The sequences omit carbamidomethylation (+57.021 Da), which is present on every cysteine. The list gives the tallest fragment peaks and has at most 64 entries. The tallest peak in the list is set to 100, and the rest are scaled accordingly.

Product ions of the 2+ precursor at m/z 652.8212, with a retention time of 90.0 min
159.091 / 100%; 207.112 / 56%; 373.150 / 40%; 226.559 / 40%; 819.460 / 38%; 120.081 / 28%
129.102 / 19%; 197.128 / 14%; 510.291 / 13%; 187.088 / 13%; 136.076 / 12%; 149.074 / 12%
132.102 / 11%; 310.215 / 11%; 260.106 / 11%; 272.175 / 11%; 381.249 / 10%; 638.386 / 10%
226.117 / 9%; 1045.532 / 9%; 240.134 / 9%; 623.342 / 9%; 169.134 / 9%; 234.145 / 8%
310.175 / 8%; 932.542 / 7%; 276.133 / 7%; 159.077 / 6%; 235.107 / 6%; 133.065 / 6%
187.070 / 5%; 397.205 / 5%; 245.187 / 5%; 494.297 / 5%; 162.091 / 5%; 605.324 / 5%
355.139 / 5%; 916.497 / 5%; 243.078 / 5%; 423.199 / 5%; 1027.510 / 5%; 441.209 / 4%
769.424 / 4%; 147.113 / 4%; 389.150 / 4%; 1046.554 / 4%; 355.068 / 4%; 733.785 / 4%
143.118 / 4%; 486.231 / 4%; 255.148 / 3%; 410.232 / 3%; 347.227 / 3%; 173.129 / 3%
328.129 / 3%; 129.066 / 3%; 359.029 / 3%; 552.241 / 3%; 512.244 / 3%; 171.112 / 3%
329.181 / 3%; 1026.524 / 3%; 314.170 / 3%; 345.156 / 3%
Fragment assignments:
imm F: 120.081
y1-H2O: 129.102
y1: 147.113
y2: 234.145
b2-NH3: 243.078
b2: 260.106
y3: 347.227
b3: 389.150
y4: 494.297
y5-NH3: 605.324
y6: 769.424
y7: 916.497
y8: 1045.532
Candidates:
1) MQEFFQFLSK	probable, 90%
Elemental formula: C62H89N13O16S | Matched intensity: 16% | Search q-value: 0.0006 | From protein: POTRA domain-containing protein (CBS1_02520, A0ABX5QQK6) | Neutral mass: 1303.628 Da | Stretches of unproven order: M1-Q2, F5-Q6

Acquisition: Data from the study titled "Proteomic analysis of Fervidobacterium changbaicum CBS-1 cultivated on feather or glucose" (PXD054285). The origin of the sample is Fervidobacterium changbaicum. The sample: strain: CBS-1; genome: CP026721. Protein digestion was performed with trypsin. Acquisition instrument: Orbitrap Exploris 480.